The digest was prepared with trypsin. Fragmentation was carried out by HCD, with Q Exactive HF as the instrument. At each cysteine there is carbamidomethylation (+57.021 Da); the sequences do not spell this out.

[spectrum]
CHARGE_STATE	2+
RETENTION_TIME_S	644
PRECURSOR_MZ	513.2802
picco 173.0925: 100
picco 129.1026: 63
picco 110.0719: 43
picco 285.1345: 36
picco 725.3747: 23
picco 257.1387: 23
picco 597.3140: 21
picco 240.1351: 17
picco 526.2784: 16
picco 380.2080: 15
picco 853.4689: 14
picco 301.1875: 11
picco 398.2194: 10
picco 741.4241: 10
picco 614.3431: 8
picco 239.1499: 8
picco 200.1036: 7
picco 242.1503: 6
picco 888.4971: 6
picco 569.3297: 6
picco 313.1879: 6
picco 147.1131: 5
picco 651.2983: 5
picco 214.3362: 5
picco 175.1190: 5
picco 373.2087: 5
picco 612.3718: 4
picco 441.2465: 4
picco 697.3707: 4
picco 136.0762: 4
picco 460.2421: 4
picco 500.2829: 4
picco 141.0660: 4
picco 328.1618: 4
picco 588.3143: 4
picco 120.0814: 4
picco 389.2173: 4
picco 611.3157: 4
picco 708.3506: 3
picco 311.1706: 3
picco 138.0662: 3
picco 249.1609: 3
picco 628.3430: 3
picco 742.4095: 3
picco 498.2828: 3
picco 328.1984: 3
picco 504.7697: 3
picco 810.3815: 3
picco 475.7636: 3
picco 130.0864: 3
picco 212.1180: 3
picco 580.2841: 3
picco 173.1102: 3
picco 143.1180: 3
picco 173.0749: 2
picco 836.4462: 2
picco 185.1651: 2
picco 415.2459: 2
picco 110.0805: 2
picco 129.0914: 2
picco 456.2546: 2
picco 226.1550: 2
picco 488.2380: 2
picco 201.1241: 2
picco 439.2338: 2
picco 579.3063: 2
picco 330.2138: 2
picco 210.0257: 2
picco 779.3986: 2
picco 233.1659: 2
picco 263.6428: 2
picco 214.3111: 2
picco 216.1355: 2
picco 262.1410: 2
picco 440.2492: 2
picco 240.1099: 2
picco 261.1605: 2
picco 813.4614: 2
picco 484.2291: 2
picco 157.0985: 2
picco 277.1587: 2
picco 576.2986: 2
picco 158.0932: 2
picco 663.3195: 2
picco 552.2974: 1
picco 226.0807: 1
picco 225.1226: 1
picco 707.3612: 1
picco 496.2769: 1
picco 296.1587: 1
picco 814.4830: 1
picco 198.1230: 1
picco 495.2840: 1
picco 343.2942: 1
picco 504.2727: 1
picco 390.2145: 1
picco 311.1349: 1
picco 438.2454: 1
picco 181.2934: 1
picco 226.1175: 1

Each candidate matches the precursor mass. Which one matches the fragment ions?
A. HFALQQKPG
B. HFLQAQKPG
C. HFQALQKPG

HFLQAQKPG, candidate B.

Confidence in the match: very high
Fragment annotation:
173.09,y2
110.07,H immonium
285.13,b2
725.37,b6
257.14,a2
597.31,b5
526.28,b4
380.21,b3-H2O
853.47,b7
301.19,y3
398.22,b3
741.42,y7
200.10,internal QA
242.15,internal LQ
888.50,y8
313.19,internal LQA
441.25,internal LQAQ
500.28,y5
328.16,internal QAQ
120.08,F immonium
389.22,internal FLQ
611.32,y6-NH3
708.35,b6-NH3
628.34,y6
498.28,a4
328.20,internal AQK
504.77,precursor-NH3^2
475.76,b8^2
580.28,b5-NH3
836.45,b7-NH3
456.25,internal QAQK
226.16,internal KP
579.31,b5-H2O
233.17,internal FL-CO
263.64,b4^2
261.16,internal FL
707.36,b6-H2O
504.27,precursor-H2O^2